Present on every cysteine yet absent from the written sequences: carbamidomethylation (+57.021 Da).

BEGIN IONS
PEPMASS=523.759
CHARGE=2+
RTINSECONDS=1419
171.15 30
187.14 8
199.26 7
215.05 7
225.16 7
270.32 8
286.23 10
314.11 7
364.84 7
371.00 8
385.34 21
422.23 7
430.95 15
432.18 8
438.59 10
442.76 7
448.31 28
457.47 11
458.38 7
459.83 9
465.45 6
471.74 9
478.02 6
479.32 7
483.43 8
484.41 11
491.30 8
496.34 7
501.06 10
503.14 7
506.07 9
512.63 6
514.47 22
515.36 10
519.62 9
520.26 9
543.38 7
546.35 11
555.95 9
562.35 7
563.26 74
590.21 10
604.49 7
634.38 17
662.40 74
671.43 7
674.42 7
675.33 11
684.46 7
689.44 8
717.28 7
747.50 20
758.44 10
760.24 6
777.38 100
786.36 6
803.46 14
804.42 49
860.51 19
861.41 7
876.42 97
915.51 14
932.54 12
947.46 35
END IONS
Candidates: {"VAVDVN(+0.98)SEGR": "98%"}
Modified residues: deamidation on N6
Monoisotopic mass: 1045.5040 Da
Bonds covered: 6 of 9
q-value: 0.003
Observed mass: 1045.503 Da
Peak identities:
b2: 171.15
y2-NH3: 215.05
b3: 270.32
b4: 385.34
y4: 448.31
b5: 484.41
y5: 563.26
y6: 662.40
y7: 777.38
y8: 876.42
y9: 947.46

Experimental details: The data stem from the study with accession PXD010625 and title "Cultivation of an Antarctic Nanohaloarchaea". Recorded for this sample: run type: fraction series; organism: Candidatus Nanohaloarchaeum antarcticus with Halorubrum lacusprofundi (enrichment co-culture); material: cells (whole cell protein extract); extract: SDS-PAGE gel slice, in-gel trypsin digest; fraction: gel slice 95-175 kDa. Protein digestion was performed with trypsin. Data acquired on Orbitrap Fusion Lumos. Fragment masses are of low resolution, good to about 0.5 m/z.